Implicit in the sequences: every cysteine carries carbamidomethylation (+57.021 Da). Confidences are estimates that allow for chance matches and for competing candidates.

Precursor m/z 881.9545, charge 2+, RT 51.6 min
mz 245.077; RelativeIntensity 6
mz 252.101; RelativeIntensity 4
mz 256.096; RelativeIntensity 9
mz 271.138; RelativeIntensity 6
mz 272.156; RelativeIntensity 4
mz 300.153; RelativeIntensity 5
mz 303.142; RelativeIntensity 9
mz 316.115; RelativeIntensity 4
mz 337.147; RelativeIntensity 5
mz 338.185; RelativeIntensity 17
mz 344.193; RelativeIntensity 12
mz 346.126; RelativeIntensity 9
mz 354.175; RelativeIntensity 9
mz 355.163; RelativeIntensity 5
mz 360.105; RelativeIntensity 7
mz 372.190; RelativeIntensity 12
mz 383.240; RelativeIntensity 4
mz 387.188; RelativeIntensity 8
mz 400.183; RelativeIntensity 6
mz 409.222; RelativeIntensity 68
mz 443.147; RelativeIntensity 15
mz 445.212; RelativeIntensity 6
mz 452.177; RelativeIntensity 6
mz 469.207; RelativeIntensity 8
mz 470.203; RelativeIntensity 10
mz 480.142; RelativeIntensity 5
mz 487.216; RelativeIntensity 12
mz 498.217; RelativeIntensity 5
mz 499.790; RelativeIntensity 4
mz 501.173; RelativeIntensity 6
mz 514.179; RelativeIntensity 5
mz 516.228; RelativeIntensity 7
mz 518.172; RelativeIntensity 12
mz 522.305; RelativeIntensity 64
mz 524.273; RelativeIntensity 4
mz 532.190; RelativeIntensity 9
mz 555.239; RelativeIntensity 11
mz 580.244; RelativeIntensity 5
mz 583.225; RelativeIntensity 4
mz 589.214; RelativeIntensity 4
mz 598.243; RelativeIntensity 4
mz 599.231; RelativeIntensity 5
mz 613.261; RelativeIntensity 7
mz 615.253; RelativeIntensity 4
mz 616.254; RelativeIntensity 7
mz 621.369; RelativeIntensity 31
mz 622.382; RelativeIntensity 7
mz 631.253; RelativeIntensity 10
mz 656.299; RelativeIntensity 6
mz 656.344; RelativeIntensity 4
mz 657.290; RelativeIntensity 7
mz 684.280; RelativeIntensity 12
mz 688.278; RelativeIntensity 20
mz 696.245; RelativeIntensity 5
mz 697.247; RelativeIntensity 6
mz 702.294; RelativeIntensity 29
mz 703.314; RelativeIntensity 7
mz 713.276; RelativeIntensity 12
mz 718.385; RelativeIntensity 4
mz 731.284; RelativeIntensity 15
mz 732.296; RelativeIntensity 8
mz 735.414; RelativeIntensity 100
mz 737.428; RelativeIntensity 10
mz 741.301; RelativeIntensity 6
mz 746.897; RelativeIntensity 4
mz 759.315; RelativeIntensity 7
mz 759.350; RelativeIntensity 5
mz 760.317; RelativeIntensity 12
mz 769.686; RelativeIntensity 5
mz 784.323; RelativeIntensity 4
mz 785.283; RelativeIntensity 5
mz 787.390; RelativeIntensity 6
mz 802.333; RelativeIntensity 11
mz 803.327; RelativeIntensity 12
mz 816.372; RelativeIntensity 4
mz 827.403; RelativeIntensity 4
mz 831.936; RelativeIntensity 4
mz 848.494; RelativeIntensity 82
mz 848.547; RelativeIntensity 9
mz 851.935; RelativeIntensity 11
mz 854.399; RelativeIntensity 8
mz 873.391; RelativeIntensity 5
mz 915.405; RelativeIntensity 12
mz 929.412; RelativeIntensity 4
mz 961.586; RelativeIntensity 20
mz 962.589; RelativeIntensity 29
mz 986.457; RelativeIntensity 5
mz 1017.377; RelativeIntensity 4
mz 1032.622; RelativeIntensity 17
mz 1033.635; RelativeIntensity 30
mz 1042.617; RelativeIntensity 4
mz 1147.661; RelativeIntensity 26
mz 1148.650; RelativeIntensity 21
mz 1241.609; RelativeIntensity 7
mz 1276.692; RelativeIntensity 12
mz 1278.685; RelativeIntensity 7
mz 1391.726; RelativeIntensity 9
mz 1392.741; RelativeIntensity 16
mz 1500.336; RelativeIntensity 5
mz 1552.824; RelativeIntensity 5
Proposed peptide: (+43.01)-GLGTDEDAIINVLAYR, moderate, 80%; alternatively another sequence or form, very low, 20%
Neutral mass: 1761.894 Da
Peaks accounted for: 735.414 (y6), 848.494 (y7), 409.222 (y3), 522.305 (y4), 621.369 (y5), 1147.661 (y10), 961.586 (y8), 338.185 (y2), 1032.622 (y9), 731.284 (b7), 344.193 (a4), 1276.692 (y11), 487.216 (b5), 915.405 (b9), 713.276 (b7-H2O), 372.190 (b4), 802.333 (b8), 354.175 (b4-H2O), 1391.726 (y12), 346.126 (int TDE), 469.207 (b5-H2O), 387.188 (int LGTD), 1241.609 (b12), 616.254 (b6), 360.105 (int DED), 271.138 (b3), 245.077 (int DE), 598.243 (b6-H2O), 831.936 (y15++), 316.115 (int EDA), 746.897 (y13++), 718.385 (y6-NH3), 784.323 (b8-H2O)

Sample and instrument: Source species: Ovis aries. Proteolysis: trypsin. Acquisition was done on timsTOF Pro.